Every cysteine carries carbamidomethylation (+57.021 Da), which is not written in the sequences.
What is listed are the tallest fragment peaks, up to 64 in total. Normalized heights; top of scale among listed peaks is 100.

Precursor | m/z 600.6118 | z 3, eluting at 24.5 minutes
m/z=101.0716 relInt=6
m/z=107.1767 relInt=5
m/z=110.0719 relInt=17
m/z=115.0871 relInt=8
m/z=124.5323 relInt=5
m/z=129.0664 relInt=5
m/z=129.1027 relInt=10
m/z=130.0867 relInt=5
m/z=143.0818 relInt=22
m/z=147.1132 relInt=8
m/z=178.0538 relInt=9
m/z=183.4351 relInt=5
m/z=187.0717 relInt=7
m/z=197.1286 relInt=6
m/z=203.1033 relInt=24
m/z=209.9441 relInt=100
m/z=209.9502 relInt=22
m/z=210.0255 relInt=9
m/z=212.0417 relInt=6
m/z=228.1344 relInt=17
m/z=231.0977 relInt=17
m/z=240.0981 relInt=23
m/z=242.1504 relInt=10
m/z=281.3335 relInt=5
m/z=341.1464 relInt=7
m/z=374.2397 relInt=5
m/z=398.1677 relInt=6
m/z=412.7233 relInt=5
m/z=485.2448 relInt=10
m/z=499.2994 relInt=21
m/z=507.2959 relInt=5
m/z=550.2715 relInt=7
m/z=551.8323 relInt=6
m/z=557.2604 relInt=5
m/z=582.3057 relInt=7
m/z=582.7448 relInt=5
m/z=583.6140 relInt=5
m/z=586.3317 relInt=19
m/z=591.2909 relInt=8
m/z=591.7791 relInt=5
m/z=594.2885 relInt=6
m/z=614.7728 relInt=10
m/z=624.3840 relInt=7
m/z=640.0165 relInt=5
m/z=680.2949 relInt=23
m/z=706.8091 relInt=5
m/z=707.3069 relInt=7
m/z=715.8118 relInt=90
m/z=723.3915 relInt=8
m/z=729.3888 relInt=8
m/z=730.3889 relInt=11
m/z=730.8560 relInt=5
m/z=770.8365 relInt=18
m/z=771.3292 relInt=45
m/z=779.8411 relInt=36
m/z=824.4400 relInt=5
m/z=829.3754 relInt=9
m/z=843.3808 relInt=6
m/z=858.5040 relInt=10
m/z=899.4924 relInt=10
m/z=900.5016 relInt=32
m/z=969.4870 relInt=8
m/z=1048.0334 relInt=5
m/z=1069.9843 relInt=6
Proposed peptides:
1. AAVQAMDCETHSPQVR, 99%
Chemical formula: C72H118N24O26S2; Calculated mass: 1798.8091 Da; Precursor error: +2.5 ppm; Taxon: Homo sapiens
Marked peaks:
m/z=101.0716 relInt=6 annotation=imm Q
m/z=107.1767 relInt=5 annotation=none
m/z=110.0719 relInt=17 annotation=imm H
m/z=115.0871 relInt=8 annotation=a2
m/z=124.5323 relInt=5 annotation=none
m/z=129.0664 relInt=5 annotation=none
m/z=129.1027 relInt=10 annotation=none
m/z=130.0867 relInt=5 annotation=none
m/z=143.0818 relInt=22 annotation=b2
m/z=147.1132 relInt=8 annotation=none
m/z=178.0538 relInt=9 annotation=none
m/z=183.4351 relInt=5 annotation=none
m/z=187.0717 relInt=7 annotation=none
m/z=197.1286 relInt=6 annotation=none
m/z=203.1033 relInt=24 annotation=ET-CO internal
m/z=209.9441 relInt=100 annotation=none
m/z=209.9502 relInt=22 annotation=none
m/z=210.0255 relInt=9 annotation=none
m/z=212.0417 relInt=6 annotation=none
m/z=228.1344 relInt=17 annotation=VQ internal
m/z=231.0977 relInt=17 annotation=ET internal
m/z=240.0981 relInt=23 annotation=none
m/z=242.1504 relInt=10 annotation=b3
m/z=281.3335 relInt=5 annotation=none
m/z=341.1464 relInt=7 annotation=none
m/z=374.2397 relInt=5 annotation=none
m/z=398.1677 relInt=6 annotation=none
m/z=412.7233 relInt=5 annotation=y7^2
m/z=485.2448 relInt=10 annotation=none
m/z=499.2994 relInt=21 annotation=y4
m/z=507.2959 relInt=5 annotation=none
m/z=550.2715 relInt=7 annotation=none
m/z=551.8323 relInt=6 annotation=none
m/z=557.2604 relInt=5 annotation=y9^2
m/z=582.3057 relInt=7 annotation=none
m/z=582.7448 relInt=5 annotation=none
m/z=583.6140 relInt=5 annotation=none
m/z=586.3317 relInt=19 annotation=y5
m/z=591.2909 relInt=8 annotation=none
m/z=591.7791 relInt=5 annotation=none
m/z=594.2885 relInt=6 annotation=none
m/z=614.7728 relInt=10 annotation=y10^2
m/z=624.3840 relInt=7 annotation=none
m/z=640.0165 relInt=5 annotation=none
m/z=680.2949 relInt=23 annotation=y11^2
m/z=706.8091 relInt=5 annotation=y12-H2O^2
m/z=707.3069 relInt=7 annotation=y12-H2O^2 isotope
m/z=715.8118 relInt=90 annotation=y12^2
m/z=723.3915 relInt=8 annotation=y6
m/z=729.3888 relInt=8 annotation=none
m/z=730.3889 relInt=11 annotation=none
m/z=730.8560 relInt=5 annotation=none
m/z=770.8365 relInt=18 annotation=y13-H2O^2
m/z=771.3292 relInt=45 annotation=y13-NH3^2
m/z=779.8411 relInt=36 annotation=y13^2
m/z=824.4400 relInt=5 annotation=y7
m/z=829.3754 relInt=9 annotation=y14^2
m/z=843.3808 relInt=6 annotation=none
m/z=858.5040 relInt=10 annotation=none
m/z=899.4924 relInt=10 annotation=none
m/z=900.5016 relInt=32 annotation=none
m/z=969.4870 relInt=8 annotation=none
m/z=1048.0334 relInt=5 annotation=none
m/z=1069.9843 relInt=6 annotation=none

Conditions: The sample under study is from Homo sapiens. MS2 fragmentation method: HCD.